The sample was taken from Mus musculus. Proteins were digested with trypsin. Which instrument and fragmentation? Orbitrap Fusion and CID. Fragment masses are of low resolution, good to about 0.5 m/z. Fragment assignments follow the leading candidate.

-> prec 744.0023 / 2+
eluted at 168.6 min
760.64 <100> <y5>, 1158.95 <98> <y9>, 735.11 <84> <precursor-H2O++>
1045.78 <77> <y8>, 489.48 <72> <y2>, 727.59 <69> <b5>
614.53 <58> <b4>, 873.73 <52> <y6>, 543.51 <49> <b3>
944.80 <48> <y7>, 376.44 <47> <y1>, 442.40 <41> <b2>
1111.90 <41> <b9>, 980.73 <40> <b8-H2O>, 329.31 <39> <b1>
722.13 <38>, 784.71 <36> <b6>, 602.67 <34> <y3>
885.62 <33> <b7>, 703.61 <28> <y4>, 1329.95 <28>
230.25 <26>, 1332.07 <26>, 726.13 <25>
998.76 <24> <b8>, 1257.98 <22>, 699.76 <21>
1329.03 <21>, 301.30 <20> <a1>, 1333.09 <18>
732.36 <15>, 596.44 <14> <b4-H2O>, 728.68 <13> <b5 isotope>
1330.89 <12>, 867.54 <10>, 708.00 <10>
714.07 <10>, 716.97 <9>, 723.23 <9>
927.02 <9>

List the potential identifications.
(tmt)-VLTALGTILK(tmt), 99%

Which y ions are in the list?
y1, y2, y3, y4, y5, y6, y7, y8 and y9.

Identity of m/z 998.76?
m/z: 998.76 | Ion: b8 | Description: the first 8 residues (VLTALGTI), charge 1+

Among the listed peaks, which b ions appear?
b1, b2, b3, b4, b5, b6, b7, b8 and b9.